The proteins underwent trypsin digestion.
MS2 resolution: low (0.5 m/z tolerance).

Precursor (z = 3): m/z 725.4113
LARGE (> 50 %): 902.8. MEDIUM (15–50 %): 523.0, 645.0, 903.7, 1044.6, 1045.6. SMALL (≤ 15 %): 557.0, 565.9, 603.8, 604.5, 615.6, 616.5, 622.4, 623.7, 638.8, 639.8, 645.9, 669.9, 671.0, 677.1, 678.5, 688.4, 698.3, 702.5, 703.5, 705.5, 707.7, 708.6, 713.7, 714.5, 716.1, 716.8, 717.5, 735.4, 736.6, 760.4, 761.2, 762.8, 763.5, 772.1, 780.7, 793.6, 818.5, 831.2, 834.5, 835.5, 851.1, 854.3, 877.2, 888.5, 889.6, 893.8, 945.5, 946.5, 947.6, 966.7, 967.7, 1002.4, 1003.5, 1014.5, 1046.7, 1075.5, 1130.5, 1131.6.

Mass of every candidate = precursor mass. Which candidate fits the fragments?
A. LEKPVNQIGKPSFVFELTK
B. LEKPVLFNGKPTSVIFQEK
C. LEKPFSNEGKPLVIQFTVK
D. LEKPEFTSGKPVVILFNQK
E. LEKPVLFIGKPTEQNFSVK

C
A count of matched b and y ions gives 6 for A, 5 for B, 19 for C, 9 for D and 5 for E.

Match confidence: secure, 99%
Fragment assignments: 523.0 y9++ | 565.9 b10++ | 622.4 y5 | 645.0 y17+++ | 702.5 b6 | 717.5 y6-H2O | 735.4 y6 | 834.5 y7 | 835.5 y7 13C | 902.8 y16++ | 945.5 b8 | 966.7 y17++ | 1002.4 b9 | 1003.5 b9 13C | 1044.6 y9 | 1045.6 y9 13C | 1130.5 b10 | 1131.6 b10 13C